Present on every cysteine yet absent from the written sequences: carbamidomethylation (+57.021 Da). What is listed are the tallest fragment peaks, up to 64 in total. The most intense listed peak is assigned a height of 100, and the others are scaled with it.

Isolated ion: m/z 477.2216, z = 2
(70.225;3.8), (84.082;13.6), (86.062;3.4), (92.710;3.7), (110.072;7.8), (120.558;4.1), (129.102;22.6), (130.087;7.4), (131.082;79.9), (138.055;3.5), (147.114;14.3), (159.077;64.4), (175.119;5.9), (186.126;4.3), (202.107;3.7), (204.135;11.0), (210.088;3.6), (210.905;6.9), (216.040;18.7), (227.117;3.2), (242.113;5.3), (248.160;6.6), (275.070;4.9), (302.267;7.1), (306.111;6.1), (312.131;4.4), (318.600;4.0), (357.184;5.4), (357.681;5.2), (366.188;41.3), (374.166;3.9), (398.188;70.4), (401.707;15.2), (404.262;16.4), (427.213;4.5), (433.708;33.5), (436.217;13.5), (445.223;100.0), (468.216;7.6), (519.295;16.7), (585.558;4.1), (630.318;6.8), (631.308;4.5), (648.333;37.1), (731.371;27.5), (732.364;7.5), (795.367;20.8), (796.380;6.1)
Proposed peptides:
* SAM[Oxidation]EDRTK (prob. 99%)
Mods: oxidation on M3
Chemical formula: C36H64N12O16S
Calculated mass: 952.4284 Da
Mass error: +0.3 ppm
Bond coverage: 7 of 7
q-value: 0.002
Protein's organism: Ectocarpus siliculosus
Neutral mass: 952.429 Da
Ion assignments: imm(K-NH3) 84.082, y1-H2O 129.102, y1-NH3 130.087, a2 131.082, y1 147.114, b2 159.077, b3-CH4SO 242.113, y2 248.160, b3 306.111, y6-CH4SO 2+ 366.188, y6 2+ 398.188, y7-CH4SO 2+ 401.707, y3 404.262, y7 2+ 433.708, parent-CH4SO 2+ 445.223, parent-H2O 2+ 468.216, y4 519.295, y5-H2O 630.318, y5-NH3 631.308, y5 648.333, y6-CH4SO 731.371, y6 795.367

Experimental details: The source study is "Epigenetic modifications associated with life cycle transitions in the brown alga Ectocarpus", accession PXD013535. Organism: Ectocarpus siliculosus. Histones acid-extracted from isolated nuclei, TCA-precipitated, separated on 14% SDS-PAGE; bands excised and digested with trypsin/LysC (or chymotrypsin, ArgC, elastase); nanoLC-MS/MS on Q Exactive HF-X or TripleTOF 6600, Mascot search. The sample: strain: Ec32; material: histones from isolated nuclei; extract: acid-extracted histones, SDS-PAGE gel band, protease digest. Proteins were digested with trypsin. These are HCD spectra acquired on Q Exactive HF-X.